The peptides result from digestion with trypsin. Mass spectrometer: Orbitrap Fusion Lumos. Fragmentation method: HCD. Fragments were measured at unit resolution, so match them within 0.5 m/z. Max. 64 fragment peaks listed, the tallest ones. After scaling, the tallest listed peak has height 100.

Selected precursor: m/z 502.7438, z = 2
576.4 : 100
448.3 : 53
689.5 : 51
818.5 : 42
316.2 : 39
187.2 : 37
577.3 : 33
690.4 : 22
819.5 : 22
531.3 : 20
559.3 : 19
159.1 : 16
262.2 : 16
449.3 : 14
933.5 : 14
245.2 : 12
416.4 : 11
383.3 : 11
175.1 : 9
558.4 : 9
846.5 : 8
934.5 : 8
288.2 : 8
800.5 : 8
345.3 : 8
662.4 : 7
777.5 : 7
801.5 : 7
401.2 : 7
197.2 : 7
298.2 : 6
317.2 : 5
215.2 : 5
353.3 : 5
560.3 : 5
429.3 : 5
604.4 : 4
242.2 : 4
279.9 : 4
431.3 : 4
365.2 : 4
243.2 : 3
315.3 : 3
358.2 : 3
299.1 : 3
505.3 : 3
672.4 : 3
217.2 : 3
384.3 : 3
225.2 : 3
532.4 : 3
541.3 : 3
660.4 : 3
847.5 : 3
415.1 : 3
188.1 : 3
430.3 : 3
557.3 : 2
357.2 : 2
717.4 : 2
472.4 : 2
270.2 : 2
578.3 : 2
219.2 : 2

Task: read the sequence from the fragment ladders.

The precursor, m/z 502.7438 with charge state 2+, has neutral mass 1003.473 Da.

y ladder, starting at 19.018 for water plus a proton, read from the C-terminus:
y1 175.1: +156.1 = R
y2 262.2: +87.1 = S
y3 448.3: +186.1 = W
y4 576.4: +128.1 = K/Q
y5 689.5: +113.1 = L/I
y6 818.5: +129.0 = E
y7 933.5: +115.0 = D
From the final y ion to the whole peptide (MH+): 71.0 = A

b series | from N-terminus | start H+ (1.007):
b ion 187.2: +186.2 = a mass that would fit W, or A + D, or E + G, or S + V
b ion 316.2: +129.0 = E
b ion 429.3: +113.1 = L/I
b ion 557.3: +128.0 = K/Q
MH+ - H2O - last b ion: 429.2 = a gap, not read here

The sequence assigned to this spectrum is ADEIQWSR, and its computed mass is 1003.472 Da. The mass differences alone cannot distinguish L from I or K from Q.

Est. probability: 99%
Peak annotations:
y4+ 576.4
y3+ 448.3
y5+ 689.5
y6+ 818.5
b3+ 316.2
b2+ 187.2
y4+ M+1 577.3
y5+ M+1 690.4
y6+ M+1 819.5
y4-NH3+ 559.3
y2+ 262.2
y3+ M+1 449.3
y7+ 933.5
y2-NH3+ 245.2
y1+ 175.1
y4-H2O+ 558.4
y7+ M+1 934.5
a3+ 288.2
y6-H2O+ 800.5
y5++ 345.3
b3-H2O+ 298.2
y4-NH3+ M+1 560.3
b4+ 429.3
y3-NH3+ 431.3
y5-NH3+ 672.4
b5+ 557.3